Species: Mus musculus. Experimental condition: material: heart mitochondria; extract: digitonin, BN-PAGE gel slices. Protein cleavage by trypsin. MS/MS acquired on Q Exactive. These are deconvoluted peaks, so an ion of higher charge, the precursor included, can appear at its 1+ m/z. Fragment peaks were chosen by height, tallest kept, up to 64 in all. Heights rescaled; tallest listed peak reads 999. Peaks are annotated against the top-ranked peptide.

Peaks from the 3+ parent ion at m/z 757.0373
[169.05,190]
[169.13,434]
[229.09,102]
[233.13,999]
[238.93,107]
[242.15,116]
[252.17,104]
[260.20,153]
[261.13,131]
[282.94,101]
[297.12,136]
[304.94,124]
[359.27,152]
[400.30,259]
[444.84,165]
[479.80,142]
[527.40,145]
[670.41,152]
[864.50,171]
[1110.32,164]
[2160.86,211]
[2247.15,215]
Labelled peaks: 260.20 y2 +IK | 359.27 y3 +V | 261.13 b2 +M[Oxidation]L | 233.13 a2
Hits:
1) M[Oxidation]LM[Oxidation]EEDPEKYEELLQVIK (about even)
Observed mass: 2268.090 Da